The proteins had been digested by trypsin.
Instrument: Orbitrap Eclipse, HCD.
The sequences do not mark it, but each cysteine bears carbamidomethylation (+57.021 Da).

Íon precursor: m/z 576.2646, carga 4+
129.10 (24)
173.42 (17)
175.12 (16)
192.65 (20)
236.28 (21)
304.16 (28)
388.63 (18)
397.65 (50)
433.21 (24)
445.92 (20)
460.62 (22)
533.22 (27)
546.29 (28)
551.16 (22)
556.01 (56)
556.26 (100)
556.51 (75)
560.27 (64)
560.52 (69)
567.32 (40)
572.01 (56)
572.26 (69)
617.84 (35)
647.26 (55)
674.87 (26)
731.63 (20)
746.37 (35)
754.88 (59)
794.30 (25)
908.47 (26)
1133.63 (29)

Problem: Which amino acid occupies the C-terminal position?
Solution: R = arginine.

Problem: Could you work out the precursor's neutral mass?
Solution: Evaluating 4 × (m/z − 1.00728) gives 2301.029 Da.

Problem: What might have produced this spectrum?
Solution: RSECNM[Oxidation]CNTPKYAKLEER
Posterior probability: 99%

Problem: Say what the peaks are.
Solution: {"precursor-64^4 M+1": 560.52, "precursor-17^4 M+1": 572.26, "precursor-64^4": 560.27, "y12^2": 754.88, "precursor-17^4": 572.01, "b5": 647.26, "b6^2": 397.65, "y9^2": 567.32, "y10^2": 617.84, "y12-17^2": 746.37, "y9": 1133.63, "y2": 304.16, "y4": 546.29, "b4": 533.22, "y7": 908.47, "y11^2": 674.87, "b6": 794.30, "y3": 433.21, "y1": 175.12}